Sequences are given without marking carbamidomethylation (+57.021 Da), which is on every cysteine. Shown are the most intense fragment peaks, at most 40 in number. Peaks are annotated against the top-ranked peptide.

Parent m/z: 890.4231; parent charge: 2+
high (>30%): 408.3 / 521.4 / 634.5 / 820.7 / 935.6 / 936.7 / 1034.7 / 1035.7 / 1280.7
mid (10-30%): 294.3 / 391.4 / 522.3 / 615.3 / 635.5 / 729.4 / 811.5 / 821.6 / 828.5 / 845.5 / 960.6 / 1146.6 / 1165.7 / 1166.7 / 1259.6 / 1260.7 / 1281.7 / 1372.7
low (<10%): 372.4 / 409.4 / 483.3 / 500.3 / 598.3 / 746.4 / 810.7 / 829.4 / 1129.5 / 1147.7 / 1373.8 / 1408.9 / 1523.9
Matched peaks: 294.3 y(2) | 372.4 b(4) | 391.4 y(3)-NH3 | 408.3 y(3) | 409.4 y(3) isotope | 483.3 b(5)-NH3 | 500.3 b(5) | 521.4 y(4) | 522.3 y(4) isotope | 598.3 b(6)-NH3 | 615.3 b(6) | 634.5 y(5) | 635.5 y(5) isotope | 729.4 b(7)-NH3 | 746.4 b(7) | 820.7 y(6) | 821.6 y(6) isotope | 828.5 b(8)-NH3 | 829.4 b(8)-NH3 isotope | 845.5 b(8) | 935.6 y(7) | 936.7 y(7) isotope | 960.6 b(9) | 1034.7 y(8) | 1035.7 y(8) isotope | 1129.5 b(10)-NH3 | 1146.6 b(10) | 1165.7 y(9) | 1166.7 y(9) isotope | 1259.6 b(11) | 1260.7 b(11) isotope | 1280.7 y(10) | 1281.7 y(10) isotope | 1372.7 b(12) | 1373.8 b(12) isotope | 1408.9 y(11) | 1523.9 y(12)
Peptide call: AANDQDMVDWIINFK
How sure: 0.99
Monoisotopic mass: 1778.8298 Da | Error: +1.1 ppm | Intensity explained: 97% | Backbone bonds with an ion: 11 of 14 | Species: Saccharomyces cerevisiae | Neutral mass: 1778.832 Da | Residues whose order the peaks leave open: A1-N3, F14-K15

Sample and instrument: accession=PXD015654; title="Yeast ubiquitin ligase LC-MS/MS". Source species: Saccharomyces cerevisiae. Recorded for this sample: material: cells; medium: synthetic complete medium (SILAC light/heavy); time: early logarithmic phase. The peptides result from digestion with trypsin. The spectra come from LTQ Orbitrap Velos, and fragmentation was by CID. Low-resolution MS/MS; allow 0.5 m/z on fragment masses.